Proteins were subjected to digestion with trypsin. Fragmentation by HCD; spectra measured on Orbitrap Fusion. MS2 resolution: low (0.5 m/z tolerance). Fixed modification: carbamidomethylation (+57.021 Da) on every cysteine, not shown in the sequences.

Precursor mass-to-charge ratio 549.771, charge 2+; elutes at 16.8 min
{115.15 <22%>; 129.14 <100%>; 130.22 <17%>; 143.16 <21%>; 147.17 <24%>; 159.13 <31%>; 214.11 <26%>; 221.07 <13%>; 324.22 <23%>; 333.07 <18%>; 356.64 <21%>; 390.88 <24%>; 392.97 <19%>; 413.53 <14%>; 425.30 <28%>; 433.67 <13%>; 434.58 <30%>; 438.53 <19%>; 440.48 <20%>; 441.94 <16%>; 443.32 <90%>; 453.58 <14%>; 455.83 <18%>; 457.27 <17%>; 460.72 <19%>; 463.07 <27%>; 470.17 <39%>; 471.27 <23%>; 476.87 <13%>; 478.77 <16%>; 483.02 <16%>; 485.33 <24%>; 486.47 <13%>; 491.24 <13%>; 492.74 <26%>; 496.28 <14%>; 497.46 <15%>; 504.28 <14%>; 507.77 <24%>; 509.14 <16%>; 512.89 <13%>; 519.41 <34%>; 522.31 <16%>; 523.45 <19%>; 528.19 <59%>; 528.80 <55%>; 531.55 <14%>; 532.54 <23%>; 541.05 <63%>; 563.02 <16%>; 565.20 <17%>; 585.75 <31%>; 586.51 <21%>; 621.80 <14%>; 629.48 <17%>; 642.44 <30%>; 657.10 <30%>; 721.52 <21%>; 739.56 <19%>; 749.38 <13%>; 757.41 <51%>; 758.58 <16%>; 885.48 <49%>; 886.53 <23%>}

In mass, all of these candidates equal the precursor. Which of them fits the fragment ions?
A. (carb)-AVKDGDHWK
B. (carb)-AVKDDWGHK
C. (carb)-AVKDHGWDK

A, which is (carb)-AVKDGDHWK.

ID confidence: probable, 85%
Ions assigned: b1+ 115.15 | y1-H2O+ 129.14 | y1+ 147.17 | immonium W 159.13 | b2+ 214.11 | b3-H2O+ 324.22 | y2+ 333.07 | y7++ 443.32 | b4+ 457.27 | y3+ 470.17 | b5-H2O+ 496.28 | parent-H2O++ 541.05 | b6+ 629.48 | y5+ 642.44 | b7-NH3+ 749.38 | y6+ 757.41 | y6+ M+1 758.58 | y7+ 885.48 | y7+ M+1 886.53